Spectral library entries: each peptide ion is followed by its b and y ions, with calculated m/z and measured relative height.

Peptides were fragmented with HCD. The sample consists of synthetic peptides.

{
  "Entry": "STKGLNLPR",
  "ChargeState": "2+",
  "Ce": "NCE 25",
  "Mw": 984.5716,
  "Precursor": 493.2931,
  "data": [[175.119, 3.0, "y1"], [189.087, 10.0, "b2"], [272.172, 11.0, "y2"], [317.182, 5.0, "b3"], [374.203, 5.0, "b4"], [385.256, 5.0, "y3"], [399.253, 100.0, "y7++"], [449.777, 18.0, "y8++"], [487.287, 6.0, "b5"], [499.299, 17.0, "y4"], [601.330, 2.0, "b6"], [612.383, 9.0, "y5"], [669.404, 68.0, "y6"], [714.414, 3.0, "b7"], [797.499, 15.0, "y7"]]
}

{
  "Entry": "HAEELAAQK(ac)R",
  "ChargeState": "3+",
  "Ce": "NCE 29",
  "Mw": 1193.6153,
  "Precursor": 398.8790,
  "data": [[175.119, 17.0, "y1"], [209.103, 34.0, "b2"], [237.145, 3.0, "y3++"], [272.664, 10.0, "y4++"], [338.146, 17.0, "b3"], [345.224, 28.0, "y2"], [467.188, 84.0, "b4"], [473.283, 67.0, "y3"], [544.320, 100.0, "y4"], [580.273, 61.0, "b5"], [615.357, 42.0, "y5"], [651.310, 24.0, "b6"]]
}

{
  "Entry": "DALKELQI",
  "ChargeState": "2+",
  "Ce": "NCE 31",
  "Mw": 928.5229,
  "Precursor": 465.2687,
  "data": [[132.102, 99.0, "y1"], [187.071, 91.0, "b2"], [260.160, 12.0, "y2"], [279.150, 2.0, "b5++"], [300.155, 26.0, "b3"], [335.692, 2.0, "b6++"], [372.237, 7.0, "y6++"], [373.245, 5.0, "y3"], [428.250, 21.0, "b4"], [557.293, 94.0, "b5"], [630.382, 40.0, "y5"], [670.377, 100.0, "b6"], [743.466, 37.0, "y6"], [798.436, 24.0, "b7"]]
}

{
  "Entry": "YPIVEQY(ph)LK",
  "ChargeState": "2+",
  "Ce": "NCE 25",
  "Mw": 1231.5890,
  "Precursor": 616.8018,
  "data": [[147.113, 4.0, "y1"], [260.197, 2.0, "y2"], [261.123, 22.0, "b2"], [374.207, 13.0, "b3"], [473.276, 9.0, "b4"], [486.744, 6.0, "y7++"], [503.227, 4.0, "y3"], [535.270, 100.0, "y8++"], [602.318, 3.0, "b5"], [631.285, 8.0, "y4"], [730.377, 2.0, "b6"], [760.328, 19.0, "y5"], [859.396, 46.0, "y6"], [972.480, 36.0, "y7"], [1069.533, 11.0, "y8"], [1086.491, 4.0, "b8"]]
}

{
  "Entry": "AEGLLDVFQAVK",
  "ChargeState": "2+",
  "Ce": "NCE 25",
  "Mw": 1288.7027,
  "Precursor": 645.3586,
  "data": [[147.113, 19.0, "y1"], [201.087, 57.0, "b2"], [246.181, 7.0, "y2"], [258.108, 64.0, "b3"], [317.218, 11.0, "y3"], [371.193, 47.0, "b4"], [445.277, 11.0, "y4"], [460.266, 7.0, "y8++"], [484.277, 17.0, "b5"], [516.808, 2.0, "y9++"], [545.319, 5.0, "y10++"], [592.345, 32.0, "y5"], [599.304, 6.0, "b6"], [609.840, 4.0, "y11++"], [691.414, 21.0, "y6"], [698.372, 5.0, "b7"], [806.441, 88.0, "y7"], [845.440, 2.0, "b8"], [919.525, 100.0, "y8"], [973.499, 2.0, "b9"], [1032.609, 7.0, "y9"], [1044.536, 2.0, "b10"], [1089.630, 51.0, "y10"], [1143.604, 3.0, "b11"]]
}

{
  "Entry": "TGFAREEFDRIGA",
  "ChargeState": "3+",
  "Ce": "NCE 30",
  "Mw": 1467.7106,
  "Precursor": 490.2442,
  "data": [[147.076, 2.0, "y2"], [159.076, 11.0, "b2"], [416.262, 5.0, "y4"], [531.289, 4.0, "y5"], [546.775, 5.0, "y9++"], [582.294, 40.0, "y10++"], [605.286, 1.0, "b10++"], [655.828, 72.0, "y11++"], [678.357, 6.0, "y6"], [684.339, 100.0, "y12++"], [690.339, 2.0, "b12++"], [807.400, 1.0, "y7"], [936.442, 2.0, "y8"]]
}

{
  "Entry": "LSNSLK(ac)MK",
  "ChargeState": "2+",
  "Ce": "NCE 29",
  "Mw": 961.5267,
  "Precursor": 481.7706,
  "data": [[147.113, 17.0, "y1"], [201.123, 32.0, "b2"], [278.153, 12.0, "y2"], [315.166, 2.0, "b3"], [381.713, 2.0, "y6++"], [402.198, 2.0, "b4"], [448.259, 30.0, "y3"], [561.343, 22.0, "y4"], [648.375, 37.0, "y5"], [762.418, 90.0, "y6"], [849.450, 100.0, "y7"]]
}

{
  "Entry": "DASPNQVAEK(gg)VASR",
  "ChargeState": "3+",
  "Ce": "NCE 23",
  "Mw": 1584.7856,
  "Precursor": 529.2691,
  "data": [[187.071, 25.0, "b2"], [262.151, 3.0, "y2"], [274.103, 17.0, "b3"], [333.188, 8.0, "y3"], [337.701, 3.0, "y5++"], [402.222, 4.0, "y6++"], [432.257, 7.0, "y4"], [437.741, 7.0, "y7++"], [487.275, 2.0, "y8++"], [577.775, 1.0, "b10++"], [608.326, 4.0, "y10++"], [656.852, 100.0, "y11++"], [674.394, 3.0, "y5"], [700.368, 71.0, "y12++"], [712.326, 2.0, "b7"], [803.437, 2.0, "y6"], [874.474, 6.0, "y7"], [973.543, 2.0, "y8"], [1101.601, 1.0, "y9"]]
}

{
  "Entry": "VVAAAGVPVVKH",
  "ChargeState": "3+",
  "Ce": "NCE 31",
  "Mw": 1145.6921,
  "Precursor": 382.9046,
  "data": [[156.077, 87.0, "y1"], [199.144, 36.0, "b2"], [270.181, 9.0, "b3"], [284.172, 29.0, "y2"], [290.184, 60.0, "y5++"], [339.719, 3.0, "y6++"], [341.218, 3.0, "b4"], [368.229, 2.0, "y7++"], [383.240, 23.0, "y3"], [403.748, 5.0, "y8++"], [412.255, 2.0, "b5"], [439.266, 5.0, "y9++"], [469.277, 10.0, "b6"], [474.785, 4.0, "y10++"], [482.309, 12.0, "y4"], [524.319, 1.0, "y11++"], [579.361, 100.0, "y5"], [678.430, 3.0, "y6"], [735.451, 12.0, "y7"], [806.488, 11.0, "y8"], [877.525, 4.0, "y9"], [948.562, 1.0, "y10"]]
}

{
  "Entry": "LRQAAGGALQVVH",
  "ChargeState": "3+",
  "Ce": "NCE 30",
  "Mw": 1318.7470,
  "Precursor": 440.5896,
  "data": [[156.077, 81.0, "y1"], [199.629, 4.0, "b3++"], [235.148, 4.0, "b4++"], [241.640, 4.0, "y4++"], [255.145, 50.0, "y2"], [270.192, 6.0, "b2"], [298.182, 24.0, "y5++"], [299.177, 6.0, "b6++"], [327.688, 7.0, "b7++"], [333.700, 3.0, "y6++"], [354.214, 43.0, "y3"], [363.206, 7.0, "b8++"], [390.722, 2.0, "y8++"], [398.251, 14.0, "b3"], [469.288, 38.0, "b4"], [482.272, 53.0, "y4"], [540.325, 26.0, "b5"], [595.356, 40.0, "y5"], [597.347, 23.0, "b6"], [654.368, 75.0, "b7"], [666.393, 4.0, "y6"], [723.415, 6.0, "y7"], [725.405, 100.0, "b8"], [780.436, 19.0, "y8"], [838.489, 10.0, "b9"]]
}

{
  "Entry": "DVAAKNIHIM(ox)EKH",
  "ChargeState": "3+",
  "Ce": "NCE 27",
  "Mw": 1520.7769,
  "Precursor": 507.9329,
  "data": [[156.077, 77.0, "y1"], [215.103, 33.0, "b2"], [284.172, 4.0, "y2"], [286.140, 13.0, "b3"], [337.171, 5.0, "y5++"], [357.177, 4.0, "b4"], [405.700, 2.0, "y6++"], [413.214, 3.0, "y3"], [425.233, 13.0, "b8++"], [462.242, 2.0, "y7++"], [481.775, 3.0, "b9++"], [519.263, 8.0, "y8++"], [555.292, 4.0, "b10++"], [560.250, 6.0, "y4"], [583.311, 15.0, "y9++"], [599.315, 2.0, "b6"], [618.830, 31.0, "y10++"], [619.814, 16.0, "b11++"], [654.348, 100.0, "y11++"], [673.334, 8.0, "y5"], [683.861, 47.0, "b12++"], [712.399, 4.0, "b7"], [810.393, 4.0, "y6"], [849.458, 3.0, "b8"], [962.542, 2.0, "b9"], [1037.520, 1.0, "y8"]]
}

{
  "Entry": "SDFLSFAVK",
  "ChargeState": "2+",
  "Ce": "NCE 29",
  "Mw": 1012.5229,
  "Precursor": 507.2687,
  "data": [[147.113, 14.0, "y1"], [203.066, 47.0, "b2"], [246.181, 13.0, "y2"], [317.218, 13.0, "y3"], [350.135, 25.0, "b3"], [406.239, 8.0, "y7++"], [464.287, 13.0, "y4"], [551.319, 100.0, "y5"], [664.403, 73.0, "y6"], [811.471, 78.0, "y7"], [926.498, 11.0, "y8"]]
}

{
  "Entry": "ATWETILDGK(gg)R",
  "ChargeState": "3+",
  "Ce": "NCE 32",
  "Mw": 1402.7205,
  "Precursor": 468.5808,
  "data": [[173.092, 17.0, "b2"], [175.119, 9.0, "y1"], [209.132, 3.0, "y2++"], [237.643, 3.0, "y3++"], [295.156, 2.0, "y4++"], [351.698, 6.0, "y5++"], [359.171, 2.0, "b3"], [408.240, 1.0, "y6++"], [417.257, 8.0, "y2"], [458.764, 1.0, "y7++"], [474.278, 59.0, "y3"], [488.214, 3.0, "b4"], [589.305, 100.0, "y4"], [616.325, 2.0, "y9++"], [702.389, 75.0, "y5"], [815.473, 16.0, "y6"], [916.521, 33.0, "y7"], [1045.564, 12.0, "y8"]]
}

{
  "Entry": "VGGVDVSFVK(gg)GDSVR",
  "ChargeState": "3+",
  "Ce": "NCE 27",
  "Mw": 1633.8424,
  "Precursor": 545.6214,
  "data": [[157.097, 27.0, "b2"], [175.119, 8.0, "y1"], [214.119, 19.0, "b3"], [274.187, 3.0, "y2"], [313.187, 6.0, "b4"], [361.219, 16.0, "y3"], [388.206, 32.0, "y6++"], [428.214, 23.0, "b5"], [437.741, 23.0, "y7++"], [476.246, 9.0, "y4"], [511.275, 17.0, "y8++"], [527.282, 5.0, "b6"], [533.268, 100.0, "y5"], [551.798, 1.0, "b10++"], [554.791, 26.0, "y9++"], [604.325, 15.0, "y10++"], [614.314, 4.0, "b7"], [661.839, 31.0, "y11++"], [711.373, 23.0, "y12++"], [730.873, 3.0, "b14++"], [739.884, 37.0, "y13++"], [761.383, 14.0, "b8"], [768.394, 96.0, "y14++"], [775.406, 68.0, "y6"], [860.451, 4.0, "b9"], [874.474, 32.0, "y7"], [1021.543, 21.0, "y8"], [1108.575, 46.0, "y9"], [1207.643, 4.0, "y10"], [1322.670, 4.0, "y11"]]
}